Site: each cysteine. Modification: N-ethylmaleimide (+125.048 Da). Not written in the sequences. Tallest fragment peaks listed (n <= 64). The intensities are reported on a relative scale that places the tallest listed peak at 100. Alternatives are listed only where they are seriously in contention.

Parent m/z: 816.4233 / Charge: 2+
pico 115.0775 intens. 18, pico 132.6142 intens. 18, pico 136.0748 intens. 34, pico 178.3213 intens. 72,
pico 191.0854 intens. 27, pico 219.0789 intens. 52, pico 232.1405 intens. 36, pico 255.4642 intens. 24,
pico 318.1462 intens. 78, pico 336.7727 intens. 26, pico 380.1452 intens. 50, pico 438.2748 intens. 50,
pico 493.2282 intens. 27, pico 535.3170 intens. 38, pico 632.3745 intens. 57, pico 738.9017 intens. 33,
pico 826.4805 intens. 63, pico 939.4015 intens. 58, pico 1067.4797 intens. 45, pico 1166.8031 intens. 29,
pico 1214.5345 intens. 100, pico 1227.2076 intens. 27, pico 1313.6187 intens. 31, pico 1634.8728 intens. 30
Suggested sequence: (+42.01)-SSYLNAQPPPPPPPK
Confidence: 90%
Mods: acetylation on the N-terminus
Theoretical neutral mass: 1630.8355 Da
Cleavages seen: 6 of 14
Order not fixed by the main ion series: S1-Y3, N5-Q7, P12-K15
Assignments: y4 (438.2748); y5 (535.3170); y6 (632.3745); y8 (826.4805); b3 (380.1452); b4 (493.2282); imm Y (136.0748)

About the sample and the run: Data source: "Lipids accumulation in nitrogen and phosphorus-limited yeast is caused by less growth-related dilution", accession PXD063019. Species in the dataset: Yarrowia lipolytica and Rhodotorula toruloides. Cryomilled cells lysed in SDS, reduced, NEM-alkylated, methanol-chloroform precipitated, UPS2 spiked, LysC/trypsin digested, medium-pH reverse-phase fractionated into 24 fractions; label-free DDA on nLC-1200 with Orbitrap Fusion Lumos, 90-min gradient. Protease: trypsin. The peptide ions were fragmented by HCD.